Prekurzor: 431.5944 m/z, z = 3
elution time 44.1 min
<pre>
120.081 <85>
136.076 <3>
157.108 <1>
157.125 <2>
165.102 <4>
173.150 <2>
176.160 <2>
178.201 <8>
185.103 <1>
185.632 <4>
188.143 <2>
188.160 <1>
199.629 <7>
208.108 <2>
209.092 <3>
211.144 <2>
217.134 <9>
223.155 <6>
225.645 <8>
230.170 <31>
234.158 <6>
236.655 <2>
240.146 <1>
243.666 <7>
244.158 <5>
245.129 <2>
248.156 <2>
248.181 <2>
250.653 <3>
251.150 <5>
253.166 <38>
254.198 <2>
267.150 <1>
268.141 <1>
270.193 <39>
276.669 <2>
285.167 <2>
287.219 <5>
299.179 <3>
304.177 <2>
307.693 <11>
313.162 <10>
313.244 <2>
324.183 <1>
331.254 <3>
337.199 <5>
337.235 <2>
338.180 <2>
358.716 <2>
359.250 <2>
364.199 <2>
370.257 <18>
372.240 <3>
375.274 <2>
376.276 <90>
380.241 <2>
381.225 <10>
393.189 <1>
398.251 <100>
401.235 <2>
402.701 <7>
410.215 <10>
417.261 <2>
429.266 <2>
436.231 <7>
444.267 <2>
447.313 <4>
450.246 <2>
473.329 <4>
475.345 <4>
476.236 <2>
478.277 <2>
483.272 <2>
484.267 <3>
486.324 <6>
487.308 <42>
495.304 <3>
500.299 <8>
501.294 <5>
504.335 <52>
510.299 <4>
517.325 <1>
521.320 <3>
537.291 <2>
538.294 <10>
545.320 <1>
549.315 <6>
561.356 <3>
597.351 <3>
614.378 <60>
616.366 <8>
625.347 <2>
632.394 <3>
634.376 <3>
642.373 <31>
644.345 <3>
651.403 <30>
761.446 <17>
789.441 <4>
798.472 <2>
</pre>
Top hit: LRQPFFQK(tmt) (confidence 99%)
Mods: a TMT 6/10/11-plex tag on K8
Calculated monoisotopic mass: 1291.7604 Da
Share of listed intensity explained: 74%
Fragment annotation:
mz,ion
120.081,F immonium
199.629,b3^2+
217.134,internal PF-28
230.170,whole tag
244.158,y2-17^2+
245.129,internal PF
248.156,b4^2+
253.166,b2-17
270.193,b2
285.167,internal RQ
299.179,y5^3+
359.250,y1-17
370.257,a3
376.276,y1
380.241,b3-18
381.225,b3-17
398.251,b3
450.246,b7-18^2+
478.277,b4-17
486.324,y2-18
487.308,y2-17
495.304,b4
504.335,y2
614.378,a5
625.347,b5-17
634.376,y3-17
642.373,b5
651.403,y3
761.446,a6
789.441,b6
798.472,y4

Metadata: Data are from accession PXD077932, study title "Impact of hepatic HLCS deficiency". Organism of origin: Mus musculus. Sample conditions: run type: fraction series; material: liver; genotype: Hlcs floxed; time: 24 h fasted; tmt mix: eGFP-injected control and iCre-injected Hlcs liver knockout; fraction: 7. Cleavage enzyme: trypsin. Instrument: Orbitrap Fusion Lumos; fragmentation: HCD.